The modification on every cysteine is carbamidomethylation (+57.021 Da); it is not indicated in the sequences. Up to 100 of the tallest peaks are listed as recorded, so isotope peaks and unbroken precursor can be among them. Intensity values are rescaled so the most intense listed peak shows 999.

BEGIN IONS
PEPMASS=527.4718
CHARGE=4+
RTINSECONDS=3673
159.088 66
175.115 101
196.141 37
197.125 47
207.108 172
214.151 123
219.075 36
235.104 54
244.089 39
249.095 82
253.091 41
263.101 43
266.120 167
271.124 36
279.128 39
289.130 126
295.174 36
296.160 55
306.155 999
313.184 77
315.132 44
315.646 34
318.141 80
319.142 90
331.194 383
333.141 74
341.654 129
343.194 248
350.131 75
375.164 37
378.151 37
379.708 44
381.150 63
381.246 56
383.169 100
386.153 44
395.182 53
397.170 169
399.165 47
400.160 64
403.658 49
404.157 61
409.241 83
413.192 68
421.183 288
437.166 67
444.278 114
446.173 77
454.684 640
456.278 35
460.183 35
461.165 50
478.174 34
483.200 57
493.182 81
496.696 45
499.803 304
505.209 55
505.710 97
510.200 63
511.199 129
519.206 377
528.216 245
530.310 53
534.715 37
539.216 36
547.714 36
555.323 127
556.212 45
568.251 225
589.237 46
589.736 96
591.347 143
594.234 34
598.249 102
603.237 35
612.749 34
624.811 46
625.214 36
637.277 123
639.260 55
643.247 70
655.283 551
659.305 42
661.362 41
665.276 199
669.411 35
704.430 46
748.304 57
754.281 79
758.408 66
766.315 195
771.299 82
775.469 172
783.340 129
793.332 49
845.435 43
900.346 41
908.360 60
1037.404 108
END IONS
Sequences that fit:
* HQFDHQDEWTQSFDMR: confident, 99%
Mods: none; Elemental formula: C91H123N27O30S; Taxon: Pseudomonas phage; Measured neutral mass: 2105.858 Da; Order not shown by the fragments: H1-F3, D4-H5, W9-T10
Peak identities:
W immonium: 159.088
y1: 175.115
internal QD: 244.089
b2-NH3: 249.095
internal DH: 253.091
internal FD: 263.101
y2-NH3: 289.130
y2: 306.155
y5-H2O^2: 319.142
b5^2: 333.141
internal SFD: 350.131
internal DHQ: 381.150
y6-H2O^2: 383.169
b3-H2O: 395.182
b6^2: 397.170
internal FDH: 400.160
y3-NH3: 404.157
b3: 413.192
y3: 421.183
b7-NH3^2: 446.173
b7^2: 454.684
b8^2: 519.206
internal QFDH: 528.216
y4: 568.251
b9-H2O^2: 603.237
y5-H2O: 637.277
y5: 655.283
b5: 665.276
y6-NH3: 766.315
y6: 783.340
b6: 793.332
b7: 908.360
b8: 1037.404

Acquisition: Sample organism: Pseudomonas phage LUZ19. SDT buffer lysis (SDS, DTT, 95°C), FASP trypsin digestion; nanoLC on Acclaim PepMap C18 (100 min gradient) with Impact II QTOF, CaptiveSpray nanoBooster, data-dependent CID MS/MS. Protein cleavage by trypsin. Run on impact II.